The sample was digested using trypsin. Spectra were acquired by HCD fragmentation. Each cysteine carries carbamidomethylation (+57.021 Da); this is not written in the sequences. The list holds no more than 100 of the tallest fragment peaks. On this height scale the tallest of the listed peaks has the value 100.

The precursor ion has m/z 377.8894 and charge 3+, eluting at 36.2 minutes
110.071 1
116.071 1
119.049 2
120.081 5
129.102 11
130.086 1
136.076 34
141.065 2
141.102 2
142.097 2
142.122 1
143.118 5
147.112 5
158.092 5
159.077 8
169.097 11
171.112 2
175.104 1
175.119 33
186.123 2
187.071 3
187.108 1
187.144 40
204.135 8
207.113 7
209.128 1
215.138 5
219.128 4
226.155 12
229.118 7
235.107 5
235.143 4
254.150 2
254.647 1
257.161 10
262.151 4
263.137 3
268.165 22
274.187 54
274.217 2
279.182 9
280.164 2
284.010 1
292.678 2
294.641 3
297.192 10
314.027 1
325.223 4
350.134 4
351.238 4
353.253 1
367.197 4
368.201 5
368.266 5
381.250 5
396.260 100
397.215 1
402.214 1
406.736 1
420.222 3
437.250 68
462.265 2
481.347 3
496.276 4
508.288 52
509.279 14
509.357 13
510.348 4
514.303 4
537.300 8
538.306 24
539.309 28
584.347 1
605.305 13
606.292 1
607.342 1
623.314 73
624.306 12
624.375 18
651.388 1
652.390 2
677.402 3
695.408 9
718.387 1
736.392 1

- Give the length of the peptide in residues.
  10 residues in total.

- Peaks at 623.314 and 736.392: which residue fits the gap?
  The observed gap, 113.078, agrees with the residue mass of leucine or isoleucine (L/I), 113.084.

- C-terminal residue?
  It is arginine (R).

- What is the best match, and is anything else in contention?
  KPAVIDAYVR
Assignment confidence: 0.99
Not ruled out: n/a

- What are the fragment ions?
  b4 = 396.260; y5 = 623.314; y3 = 437.250; y2 = 274.187; y4 = 508.288; imm. Y = 136.076; y1 = 175.119; internal PAV = 268.165; b6 = 624.375; y5-H2O = 605.305; b2 = 226.155; internal PA = 169.097; y2-NH3 = 257.161; b3 = 297.192; b7 = 695.408; b3-H2O = 279.182; internal DA-CO = 159.077; internal ID = 229.118; internal AY-CO = 207.113; internal PAVI = 381.250; y1-NH3 = 158.092; internal AY = 235.107; internal AV-CO = 143.118; a4 = 368.266; y3++ = 219.128; internal PAVID = 496.276; internal YV-CO = 235.143; internal DAY = 350.134; internal DA = 187.071; y3-NH3 = 420.222; internal YV = 263.137; b7-H2O = 677.402; internal AV = 171.112; b3-NH3 = 280.164; internal PA-CO = 141.102; y6 = 736.392; y5-NH3 = 606.292; y4++ = 254.647; b6-NH3 = 607.342; y6-H2O = 718.387; b2-NH3 = 209.128

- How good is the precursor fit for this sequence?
  The expected m/z is 377.8889, making the error +1.4 ppm.

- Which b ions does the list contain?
  b2, b3, b4, b6 and b7.

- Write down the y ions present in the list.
  y1, y2, y3, y4, y5 and y6.